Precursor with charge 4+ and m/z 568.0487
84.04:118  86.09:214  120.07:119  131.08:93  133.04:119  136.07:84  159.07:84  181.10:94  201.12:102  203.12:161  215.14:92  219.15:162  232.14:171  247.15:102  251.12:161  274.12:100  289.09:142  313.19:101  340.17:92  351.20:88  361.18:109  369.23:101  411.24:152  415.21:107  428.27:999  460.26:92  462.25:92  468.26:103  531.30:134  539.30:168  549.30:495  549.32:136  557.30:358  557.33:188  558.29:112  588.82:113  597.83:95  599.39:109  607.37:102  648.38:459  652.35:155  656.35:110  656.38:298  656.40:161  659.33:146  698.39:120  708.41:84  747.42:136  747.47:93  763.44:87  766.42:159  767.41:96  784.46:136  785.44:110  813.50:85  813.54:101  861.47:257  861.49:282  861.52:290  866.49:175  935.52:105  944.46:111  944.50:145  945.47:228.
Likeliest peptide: GTAITHALTSASTLC(cam)QVEPVGR, probability 0.90
Modifications: carbamidomethylation on C15 | Chemical formula: C95H161N29O33S | Matched intensity: 34% | Bonds covered: 7 of 21 | Observed mass: 2268.166 Da
Labelled peaks: 232.14: y2, 428.27: y4, 557.30: y5, 656.38: y6, 944.46: y8, 652.35: b7, 866.49: b9, 411.24: y4-NH3, 539.30: y5-H2O, 766.42: y7-H2O, 767.41: y7-NH3, 747.42: b8-H2O, 935.52: b10-H2O, 468.26: b10-H2O²⁺, 131.08: a2, 86.09: Imm-L/I

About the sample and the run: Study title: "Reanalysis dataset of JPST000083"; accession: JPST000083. organism=Homo sapiens. The digestion used trypsin. Instrument | TripleTOF 5600.